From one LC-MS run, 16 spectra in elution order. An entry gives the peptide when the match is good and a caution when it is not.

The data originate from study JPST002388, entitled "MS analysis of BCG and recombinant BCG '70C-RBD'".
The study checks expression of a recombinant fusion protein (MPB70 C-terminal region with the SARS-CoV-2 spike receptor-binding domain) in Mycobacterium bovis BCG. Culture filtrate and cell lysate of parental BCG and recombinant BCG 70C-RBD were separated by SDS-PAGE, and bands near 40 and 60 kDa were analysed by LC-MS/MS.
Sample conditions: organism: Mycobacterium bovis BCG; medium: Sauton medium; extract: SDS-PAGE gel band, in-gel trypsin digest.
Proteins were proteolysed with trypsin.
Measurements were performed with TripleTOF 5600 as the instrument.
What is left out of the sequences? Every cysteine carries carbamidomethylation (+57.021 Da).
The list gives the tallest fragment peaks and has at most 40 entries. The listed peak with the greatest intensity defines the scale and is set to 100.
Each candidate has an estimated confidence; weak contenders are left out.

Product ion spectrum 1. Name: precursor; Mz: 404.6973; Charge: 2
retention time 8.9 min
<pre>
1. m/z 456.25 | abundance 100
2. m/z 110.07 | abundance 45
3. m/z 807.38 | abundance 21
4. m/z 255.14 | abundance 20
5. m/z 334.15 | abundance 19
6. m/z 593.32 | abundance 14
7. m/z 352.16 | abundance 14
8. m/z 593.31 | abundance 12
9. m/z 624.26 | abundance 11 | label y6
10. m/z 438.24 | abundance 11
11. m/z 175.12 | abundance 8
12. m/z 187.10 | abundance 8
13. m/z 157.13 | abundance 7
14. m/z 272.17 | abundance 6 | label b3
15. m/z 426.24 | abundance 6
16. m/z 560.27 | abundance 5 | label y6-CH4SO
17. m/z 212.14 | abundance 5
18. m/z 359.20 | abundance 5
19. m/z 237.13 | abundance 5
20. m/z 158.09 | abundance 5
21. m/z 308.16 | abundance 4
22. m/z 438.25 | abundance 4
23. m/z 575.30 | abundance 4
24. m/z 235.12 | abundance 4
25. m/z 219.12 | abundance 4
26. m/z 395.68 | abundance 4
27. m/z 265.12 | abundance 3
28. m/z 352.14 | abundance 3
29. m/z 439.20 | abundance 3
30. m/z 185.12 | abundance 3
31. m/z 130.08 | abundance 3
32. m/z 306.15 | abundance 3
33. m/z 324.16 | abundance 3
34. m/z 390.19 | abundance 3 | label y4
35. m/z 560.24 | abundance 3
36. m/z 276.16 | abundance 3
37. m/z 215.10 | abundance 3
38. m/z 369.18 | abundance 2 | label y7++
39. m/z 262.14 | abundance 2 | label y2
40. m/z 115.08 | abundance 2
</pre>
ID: ALSM[Oxidation]GADK, fair, 70%

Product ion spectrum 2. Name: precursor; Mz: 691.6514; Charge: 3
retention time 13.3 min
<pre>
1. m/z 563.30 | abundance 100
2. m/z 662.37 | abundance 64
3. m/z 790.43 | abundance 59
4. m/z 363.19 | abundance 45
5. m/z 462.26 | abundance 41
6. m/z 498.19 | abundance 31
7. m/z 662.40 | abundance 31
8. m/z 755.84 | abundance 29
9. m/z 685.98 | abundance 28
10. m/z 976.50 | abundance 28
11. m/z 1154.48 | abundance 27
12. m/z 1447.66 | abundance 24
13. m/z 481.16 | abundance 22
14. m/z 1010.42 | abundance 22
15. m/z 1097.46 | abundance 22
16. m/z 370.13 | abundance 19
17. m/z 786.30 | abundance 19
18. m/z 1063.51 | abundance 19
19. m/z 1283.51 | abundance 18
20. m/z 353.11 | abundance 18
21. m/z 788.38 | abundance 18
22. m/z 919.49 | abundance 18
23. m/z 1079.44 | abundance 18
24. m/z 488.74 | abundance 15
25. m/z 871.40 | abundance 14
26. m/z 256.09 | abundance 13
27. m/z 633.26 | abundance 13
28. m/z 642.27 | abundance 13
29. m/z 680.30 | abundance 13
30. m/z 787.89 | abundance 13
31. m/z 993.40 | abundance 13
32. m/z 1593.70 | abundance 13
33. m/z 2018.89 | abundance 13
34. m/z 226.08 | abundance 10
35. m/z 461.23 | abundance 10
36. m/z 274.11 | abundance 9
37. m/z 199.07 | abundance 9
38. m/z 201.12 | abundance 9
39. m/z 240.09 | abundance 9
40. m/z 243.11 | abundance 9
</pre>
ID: no reliable match

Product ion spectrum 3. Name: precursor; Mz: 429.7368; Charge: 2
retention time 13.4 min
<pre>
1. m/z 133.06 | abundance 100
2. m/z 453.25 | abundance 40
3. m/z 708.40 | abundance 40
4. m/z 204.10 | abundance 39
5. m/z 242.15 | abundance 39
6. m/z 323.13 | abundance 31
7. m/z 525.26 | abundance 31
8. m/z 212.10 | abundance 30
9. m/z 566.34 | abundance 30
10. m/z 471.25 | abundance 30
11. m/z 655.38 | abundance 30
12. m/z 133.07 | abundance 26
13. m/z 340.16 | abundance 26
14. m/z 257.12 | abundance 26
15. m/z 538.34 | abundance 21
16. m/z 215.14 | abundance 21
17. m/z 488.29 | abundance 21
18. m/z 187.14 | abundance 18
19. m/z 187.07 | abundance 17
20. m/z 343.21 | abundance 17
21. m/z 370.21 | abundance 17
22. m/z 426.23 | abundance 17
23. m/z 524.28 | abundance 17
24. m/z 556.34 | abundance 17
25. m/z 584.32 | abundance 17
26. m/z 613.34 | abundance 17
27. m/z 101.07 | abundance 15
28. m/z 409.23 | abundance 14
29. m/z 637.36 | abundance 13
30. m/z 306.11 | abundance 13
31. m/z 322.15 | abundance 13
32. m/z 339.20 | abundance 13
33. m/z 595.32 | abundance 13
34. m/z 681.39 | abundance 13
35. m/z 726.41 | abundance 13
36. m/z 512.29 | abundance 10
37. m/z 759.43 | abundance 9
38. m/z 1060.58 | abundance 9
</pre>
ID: no reliable match

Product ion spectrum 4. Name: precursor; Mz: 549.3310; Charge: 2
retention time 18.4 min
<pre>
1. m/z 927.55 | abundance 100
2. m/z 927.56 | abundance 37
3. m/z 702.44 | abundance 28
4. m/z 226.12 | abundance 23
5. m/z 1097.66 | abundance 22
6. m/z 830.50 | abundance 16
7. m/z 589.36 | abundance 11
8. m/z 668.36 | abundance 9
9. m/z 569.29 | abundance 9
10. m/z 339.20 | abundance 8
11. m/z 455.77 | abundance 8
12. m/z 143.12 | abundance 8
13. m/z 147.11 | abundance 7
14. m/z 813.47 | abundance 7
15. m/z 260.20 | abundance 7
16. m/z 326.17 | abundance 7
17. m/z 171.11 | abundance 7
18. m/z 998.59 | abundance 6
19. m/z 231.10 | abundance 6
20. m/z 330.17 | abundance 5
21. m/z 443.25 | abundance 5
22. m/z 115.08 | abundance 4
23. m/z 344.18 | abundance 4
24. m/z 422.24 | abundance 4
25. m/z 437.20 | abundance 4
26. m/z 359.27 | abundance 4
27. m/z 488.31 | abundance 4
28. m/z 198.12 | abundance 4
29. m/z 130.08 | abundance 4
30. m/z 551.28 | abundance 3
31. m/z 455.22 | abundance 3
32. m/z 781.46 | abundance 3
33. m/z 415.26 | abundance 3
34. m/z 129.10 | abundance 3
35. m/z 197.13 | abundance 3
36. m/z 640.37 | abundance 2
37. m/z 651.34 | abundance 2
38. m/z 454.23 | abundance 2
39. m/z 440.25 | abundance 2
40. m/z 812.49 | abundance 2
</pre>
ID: not identified

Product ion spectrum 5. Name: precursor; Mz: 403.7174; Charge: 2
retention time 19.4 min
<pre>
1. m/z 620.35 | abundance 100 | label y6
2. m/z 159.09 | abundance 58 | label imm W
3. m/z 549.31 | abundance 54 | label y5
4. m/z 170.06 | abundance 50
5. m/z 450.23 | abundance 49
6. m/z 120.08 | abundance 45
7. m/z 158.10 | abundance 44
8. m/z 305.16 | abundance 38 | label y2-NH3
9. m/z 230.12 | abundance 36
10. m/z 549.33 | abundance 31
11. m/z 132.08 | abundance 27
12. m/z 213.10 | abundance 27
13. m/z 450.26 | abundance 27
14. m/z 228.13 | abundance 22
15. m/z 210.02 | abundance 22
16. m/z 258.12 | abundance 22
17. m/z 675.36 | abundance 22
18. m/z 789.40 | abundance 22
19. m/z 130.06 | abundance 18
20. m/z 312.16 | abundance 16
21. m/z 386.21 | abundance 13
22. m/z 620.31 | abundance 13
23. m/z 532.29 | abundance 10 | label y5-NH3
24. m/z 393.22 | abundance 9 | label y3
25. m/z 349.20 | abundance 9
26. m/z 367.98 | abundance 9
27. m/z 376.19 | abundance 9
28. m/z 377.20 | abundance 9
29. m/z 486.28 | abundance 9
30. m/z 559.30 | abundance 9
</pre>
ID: WAVGAFR, fair, 75%

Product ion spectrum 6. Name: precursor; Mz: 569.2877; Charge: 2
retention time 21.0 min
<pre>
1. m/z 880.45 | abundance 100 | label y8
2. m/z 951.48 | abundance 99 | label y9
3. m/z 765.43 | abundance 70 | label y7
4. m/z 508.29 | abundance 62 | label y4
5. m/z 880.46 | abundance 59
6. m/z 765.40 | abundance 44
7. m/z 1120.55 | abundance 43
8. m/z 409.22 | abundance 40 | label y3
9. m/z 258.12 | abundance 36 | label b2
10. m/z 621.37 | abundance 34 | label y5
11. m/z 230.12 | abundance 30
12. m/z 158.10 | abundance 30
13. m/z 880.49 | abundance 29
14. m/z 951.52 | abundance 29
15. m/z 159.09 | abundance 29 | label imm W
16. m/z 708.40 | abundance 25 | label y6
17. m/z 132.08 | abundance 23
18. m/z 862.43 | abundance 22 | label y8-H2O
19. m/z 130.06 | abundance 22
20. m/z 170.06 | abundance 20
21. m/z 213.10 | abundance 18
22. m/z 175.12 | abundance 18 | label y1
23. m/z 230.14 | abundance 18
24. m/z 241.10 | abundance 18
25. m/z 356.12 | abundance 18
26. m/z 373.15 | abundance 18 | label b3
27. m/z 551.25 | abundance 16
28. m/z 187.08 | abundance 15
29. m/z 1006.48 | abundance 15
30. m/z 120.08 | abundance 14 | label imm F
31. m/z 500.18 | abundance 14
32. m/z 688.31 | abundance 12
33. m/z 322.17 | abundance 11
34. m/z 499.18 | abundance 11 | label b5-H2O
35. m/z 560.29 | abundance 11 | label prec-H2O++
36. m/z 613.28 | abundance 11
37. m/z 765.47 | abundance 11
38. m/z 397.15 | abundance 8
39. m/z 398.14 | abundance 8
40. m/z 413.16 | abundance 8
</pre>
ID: WADGSIVSFR, firm, 99%
Molecular formula: C52H76N14O15

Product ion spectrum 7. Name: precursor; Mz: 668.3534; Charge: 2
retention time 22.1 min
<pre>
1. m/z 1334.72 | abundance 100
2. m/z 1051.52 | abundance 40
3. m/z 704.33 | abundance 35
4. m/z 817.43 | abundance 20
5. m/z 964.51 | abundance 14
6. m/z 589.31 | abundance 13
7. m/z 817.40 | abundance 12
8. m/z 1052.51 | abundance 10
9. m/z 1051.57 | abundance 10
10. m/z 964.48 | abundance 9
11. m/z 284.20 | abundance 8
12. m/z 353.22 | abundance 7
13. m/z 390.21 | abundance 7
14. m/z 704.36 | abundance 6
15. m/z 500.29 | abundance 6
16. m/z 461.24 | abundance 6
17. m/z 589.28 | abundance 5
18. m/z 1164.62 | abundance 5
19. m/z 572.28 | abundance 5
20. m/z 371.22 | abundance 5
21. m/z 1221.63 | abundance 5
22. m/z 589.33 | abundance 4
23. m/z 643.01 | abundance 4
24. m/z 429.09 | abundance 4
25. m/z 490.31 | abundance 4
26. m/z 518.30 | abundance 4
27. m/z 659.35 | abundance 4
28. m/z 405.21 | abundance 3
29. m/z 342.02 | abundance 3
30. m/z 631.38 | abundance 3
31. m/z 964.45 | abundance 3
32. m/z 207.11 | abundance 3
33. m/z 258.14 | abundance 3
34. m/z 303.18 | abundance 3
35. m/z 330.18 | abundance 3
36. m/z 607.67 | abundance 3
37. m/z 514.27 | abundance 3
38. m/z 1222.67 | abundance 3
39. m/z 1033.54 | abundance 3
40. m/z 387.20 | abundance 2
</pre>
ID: no confident match

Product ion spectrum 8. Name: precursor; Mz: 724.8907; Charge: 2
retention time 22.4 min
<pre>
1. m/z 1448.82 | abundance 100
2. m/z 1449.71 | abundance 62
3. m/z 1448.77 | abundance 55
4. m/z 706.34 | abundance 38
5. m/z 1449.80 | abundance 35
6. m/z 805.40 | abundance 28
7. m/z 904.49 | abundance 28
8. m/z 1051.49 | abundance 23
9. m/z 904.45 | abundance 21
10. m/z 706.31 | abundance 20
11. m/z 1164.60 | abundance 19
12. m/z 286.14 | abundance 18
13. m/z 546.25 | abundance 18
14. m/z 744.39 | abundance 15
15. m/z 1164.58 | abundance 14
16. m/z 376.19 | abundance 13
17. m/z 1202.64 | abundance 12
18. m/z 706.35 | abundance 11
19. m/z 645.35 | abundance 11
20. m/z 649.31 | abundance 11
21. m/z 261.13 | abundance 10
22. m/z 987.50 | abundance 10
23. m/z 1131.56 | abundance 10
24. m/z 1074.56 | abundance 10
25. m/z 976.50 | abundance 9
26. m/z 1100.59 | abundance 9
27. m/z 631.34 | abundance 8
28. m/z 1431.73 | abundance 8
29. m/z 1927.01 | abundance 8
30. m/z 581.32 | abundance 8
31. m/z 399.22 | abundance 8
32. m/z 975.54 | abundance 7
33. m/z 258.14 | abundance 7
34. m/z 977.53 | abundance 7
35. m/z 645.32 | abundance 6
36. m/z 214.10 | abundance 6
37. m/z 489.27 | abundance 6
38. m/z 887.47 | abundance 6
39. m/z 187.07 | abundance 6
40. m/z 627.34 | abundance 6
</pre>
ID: unassigned

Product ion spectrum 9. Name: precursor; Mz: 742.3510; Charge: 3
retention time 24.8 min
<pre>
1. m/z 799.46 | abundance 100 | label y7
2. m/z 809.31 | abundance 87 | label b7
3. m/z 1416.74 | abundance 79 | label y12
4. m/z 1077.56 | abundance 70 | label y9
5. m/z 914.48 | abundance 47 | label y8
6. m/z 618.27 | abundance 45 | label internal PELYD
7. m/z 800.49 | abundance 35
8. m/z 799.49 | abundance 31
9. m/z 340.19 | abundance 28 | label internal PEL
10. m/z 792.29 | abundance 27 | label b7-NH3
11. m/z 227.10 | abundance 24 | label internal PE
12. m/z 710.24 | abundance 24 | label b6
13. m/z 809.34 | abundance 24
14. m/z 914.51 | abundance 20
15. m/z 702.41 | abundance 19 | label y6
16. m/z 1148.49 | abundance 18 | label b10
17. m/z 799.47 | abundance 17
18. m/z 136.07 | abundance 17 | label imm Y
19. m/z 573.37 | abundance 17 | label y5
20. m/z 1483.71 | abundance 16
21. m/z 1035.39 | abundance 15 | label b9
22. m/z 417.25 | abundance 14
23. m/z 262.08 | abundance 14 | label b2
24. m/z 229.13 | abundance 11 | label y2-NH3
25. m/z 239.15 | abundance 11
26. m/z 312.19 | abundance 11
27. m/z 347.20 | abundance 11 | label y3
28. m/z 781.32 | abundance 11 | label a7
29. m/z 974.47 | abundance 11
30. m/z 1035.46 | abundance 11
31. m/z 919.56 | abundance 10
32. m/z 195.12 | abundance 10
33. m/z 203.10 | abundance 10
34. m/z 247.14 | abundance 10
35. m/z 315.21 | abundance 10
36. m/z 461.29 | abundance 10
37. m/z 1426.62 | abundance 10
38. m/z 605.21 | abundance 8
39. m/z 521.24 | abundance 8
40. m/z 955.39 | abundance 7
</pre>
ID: NM[Oxidation]DEGFVPELYDPEILTAR, firm, 99%
Molecular formula: C98H149N23O34S

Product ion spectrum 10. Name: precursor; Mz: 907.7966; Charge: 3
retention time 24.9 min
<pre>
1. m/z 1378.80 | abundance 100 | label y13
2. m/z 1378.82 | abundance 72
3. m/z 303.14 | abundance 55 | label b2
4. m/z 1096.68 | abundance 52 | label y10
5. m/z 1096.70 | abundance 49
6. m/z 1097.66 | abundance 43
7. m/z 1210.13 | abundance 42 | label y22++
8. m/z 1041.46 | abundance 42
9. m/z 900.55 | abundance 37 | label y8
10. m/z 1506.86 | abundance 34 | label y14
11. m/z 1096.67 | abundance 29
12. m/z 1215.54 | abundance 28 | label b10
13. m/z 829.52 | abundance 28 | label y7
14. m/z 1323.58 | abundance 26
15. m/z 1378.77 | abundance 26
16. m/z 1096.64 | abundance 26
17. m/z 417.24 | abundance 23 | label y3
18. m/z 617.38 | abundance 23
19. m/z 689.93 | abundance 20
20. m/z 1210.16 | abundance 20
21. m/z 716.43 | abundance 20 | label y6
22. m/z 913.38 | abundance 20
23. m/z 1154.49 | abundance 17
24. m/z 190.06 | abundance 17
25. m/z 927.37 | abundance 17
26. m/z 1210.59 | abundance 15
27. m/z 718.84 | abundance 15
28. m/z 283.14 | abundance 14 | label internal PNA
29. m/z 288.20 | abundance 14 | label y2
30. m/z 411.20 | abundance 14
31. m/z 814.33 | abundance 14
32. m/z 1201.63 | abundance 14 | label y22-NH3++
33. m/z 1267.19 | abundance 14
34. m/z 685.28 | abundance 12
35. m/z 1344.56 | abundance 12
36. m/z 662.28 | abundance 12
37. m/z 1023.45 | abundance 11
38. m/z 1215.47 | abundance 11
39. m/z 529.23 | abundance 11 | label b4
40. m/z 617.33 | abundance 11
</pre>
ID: [Acetyl]-M[Oxidation]LPETNQDEVQPNAPVALVTVEIR, good, 90%
Molecular formula: C117H193N31O41S

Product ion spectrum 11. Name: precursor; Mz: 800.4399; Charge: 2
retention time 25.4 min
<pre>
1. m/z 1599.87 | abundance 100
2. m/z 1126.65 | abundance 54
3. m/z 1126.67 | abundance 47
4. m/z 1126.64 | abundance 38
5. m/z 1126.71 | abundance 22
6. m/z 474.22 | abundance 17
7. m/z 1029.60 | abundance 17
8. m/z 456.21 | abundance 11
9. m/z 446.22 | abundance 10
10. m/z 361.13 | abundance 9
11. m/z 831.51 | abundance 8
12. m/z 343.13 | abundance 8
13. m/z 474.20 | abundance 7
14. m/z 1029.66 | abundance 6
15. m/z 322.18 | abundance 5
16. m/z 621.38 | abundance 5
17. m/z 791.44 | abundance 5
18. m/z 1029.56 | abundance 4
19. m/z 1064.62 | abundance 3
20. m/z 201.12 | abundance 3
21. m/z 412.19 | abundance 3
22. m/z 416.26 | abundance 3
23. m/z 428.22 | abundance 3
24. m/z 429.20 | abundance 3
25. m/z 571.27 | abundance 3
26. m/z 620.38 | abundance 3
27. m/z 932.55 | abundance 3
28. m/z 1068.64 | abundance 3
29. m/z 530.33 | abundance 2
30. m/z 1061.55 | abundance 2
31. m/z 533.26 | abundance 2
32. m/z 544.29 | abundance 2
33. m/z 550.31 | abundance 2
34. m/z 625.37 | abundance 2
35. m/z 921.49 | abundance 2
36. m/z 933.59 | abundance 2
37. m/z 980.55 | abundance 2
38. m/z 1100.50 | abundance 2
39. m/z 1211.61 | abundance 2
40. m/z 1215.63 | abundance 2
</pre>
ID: not identified

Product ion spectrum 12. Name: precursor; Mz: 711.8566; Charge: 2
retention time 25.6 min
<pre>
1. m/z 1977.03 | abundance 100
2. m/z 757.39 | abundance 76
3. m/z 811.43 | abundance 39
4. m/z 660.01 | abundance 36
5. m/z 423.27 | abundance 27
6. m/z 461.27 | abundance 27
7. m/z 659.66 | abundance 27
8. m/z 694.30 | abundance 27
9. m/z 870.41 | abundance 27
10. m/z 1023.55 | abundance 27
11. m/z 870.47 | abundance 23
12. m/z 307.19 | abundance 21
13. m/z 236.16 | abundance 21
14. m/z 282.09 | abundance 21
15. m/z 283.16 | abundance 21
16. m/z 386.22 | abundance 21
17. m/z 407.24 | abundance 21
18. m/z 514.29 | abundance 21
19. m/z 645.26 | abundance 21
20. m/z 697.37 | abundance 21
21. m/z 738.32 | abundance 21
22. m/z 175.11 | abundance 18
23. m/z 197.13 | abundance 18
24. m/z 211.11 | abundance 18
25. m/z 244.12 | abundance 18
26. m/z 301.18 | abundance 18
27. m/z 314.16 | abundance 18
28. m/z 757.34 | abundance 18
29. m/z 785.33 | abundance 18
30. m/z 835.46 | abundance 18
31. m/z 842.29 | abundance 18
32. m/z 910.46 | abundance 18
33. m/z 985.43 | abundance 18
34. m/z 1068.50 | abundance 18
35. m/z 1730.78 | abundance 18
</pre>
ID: unassigned

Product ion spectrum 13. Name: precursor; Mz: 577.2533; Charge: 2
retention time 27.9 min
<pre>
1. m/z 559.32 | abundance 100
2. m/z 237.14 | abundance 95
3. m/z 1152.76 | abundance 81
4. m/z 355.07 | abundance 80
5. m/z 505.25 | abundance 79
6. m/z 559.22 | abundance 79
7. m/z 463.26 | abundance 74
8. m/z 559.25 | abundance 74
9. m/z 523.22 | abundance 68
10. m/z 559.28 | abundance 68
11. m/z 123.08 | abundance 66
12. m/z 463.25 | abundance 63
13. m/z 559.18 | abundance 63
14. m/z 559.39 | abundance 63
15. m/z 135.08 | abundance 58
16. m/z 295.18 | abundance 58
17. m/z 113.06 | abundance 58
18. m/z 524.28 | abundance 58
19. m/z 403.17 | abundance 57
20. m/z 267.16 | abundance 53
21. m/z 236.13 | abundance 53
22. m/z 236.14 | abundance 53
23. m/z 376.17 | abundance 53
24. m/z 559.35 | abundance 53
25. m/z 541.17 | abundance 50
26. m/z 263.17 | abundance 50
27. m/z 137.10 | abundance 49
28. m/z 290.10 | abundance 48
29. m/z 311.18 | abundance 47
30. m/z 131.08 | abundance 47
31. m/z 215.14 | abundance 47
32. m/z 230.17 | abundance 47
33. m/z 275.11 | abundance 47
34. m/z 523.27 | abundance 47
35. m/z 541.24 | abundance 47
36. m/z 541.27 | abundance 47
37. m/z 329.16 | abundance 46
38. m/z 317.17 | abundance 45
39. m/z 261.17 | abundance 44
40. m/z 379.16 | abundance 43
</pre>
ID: no peptide assigned

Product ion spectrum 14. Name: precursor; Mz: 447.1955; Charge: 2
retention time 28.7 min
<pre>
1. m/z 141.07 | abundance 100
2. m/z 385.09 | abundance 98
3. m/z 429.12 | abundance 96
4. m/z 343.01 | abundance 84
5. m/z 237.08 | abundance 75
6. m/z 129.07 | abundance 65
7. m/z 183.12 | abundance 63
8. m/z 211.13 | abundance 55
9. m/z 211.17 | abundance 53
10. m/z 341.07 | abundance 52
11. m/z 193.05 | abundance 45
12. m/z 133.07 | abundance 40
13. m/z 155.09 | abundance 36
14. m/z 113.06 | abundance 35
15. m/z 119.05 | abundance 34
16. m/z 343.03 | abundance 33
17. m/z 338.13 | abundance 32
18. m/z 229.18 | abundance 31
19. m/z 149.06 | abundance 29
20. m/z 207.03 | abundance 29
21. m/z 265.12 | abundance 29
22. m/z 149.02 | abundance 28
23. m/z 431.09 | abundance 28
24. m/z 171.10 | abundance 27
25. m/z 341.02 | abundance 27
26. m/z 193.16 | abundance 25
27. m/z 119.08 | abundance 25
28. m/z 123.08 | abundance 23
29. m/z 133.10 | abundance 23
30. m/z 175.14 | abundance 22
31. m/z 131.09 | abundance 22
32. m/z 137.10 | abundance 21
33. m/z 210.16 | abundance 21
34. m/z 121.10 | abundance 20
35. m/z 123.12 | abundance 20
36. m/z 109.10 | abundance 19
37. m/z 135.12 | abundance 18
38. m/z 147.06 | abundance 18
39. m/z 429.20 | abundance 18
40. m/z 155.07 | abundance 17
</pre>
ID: unassigned

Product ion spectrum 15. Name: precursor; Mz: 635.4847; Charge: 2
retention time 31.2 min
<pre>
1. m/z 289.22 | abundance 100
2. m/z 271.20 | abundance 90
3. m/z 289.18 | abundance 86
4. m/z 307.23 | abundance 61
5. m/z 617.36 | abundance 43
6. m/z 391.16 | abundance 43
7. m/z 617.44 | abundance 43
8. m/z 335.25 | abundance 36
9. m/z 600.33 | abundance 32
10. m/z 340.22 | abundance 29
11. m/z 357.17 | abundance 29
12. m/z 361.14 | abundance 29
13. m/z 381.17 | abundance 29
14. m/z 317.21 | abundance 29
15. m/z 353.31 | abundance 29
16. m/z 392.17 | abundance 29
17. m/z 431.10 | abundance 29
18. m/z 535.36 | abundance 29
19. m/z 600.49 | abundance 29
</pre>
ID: no peptide assigned

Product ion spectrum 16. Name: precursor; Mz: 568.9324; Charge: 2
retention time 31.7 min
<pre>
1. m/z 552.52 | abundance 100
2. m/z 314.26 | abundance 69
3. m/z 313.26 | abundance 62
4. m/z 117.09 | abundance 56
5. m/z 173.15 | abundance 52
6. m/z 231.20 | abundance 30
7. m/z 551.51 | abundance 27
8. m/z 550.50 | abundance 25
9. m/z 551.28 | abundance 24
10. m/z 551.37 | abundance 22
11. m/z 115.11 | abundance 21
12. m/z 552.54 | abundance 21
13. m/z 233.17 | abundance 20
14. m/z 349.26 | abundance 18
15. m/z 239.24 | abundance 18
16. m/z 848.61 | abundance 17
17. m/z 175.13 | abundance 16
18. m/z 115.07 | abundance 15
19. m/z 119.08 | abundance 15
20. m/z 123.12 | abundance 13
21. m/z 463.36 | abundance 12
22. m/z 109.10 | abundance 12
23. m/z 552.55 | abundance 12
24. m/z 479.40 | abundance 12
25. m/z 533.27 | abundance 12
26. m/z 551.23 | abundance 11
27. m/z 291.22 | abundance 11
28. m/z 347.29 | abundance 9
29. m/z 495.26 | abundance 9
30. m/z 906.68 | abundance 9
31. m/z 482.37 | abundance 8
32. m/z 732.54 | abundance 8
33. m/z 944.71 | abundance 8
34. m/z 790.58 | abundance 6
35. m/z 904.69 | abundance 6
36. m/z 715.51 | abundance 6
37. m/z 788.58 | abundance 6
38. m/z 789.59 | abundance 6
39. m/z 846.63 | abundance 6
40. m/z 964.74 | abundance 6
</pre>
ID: no peptide assigned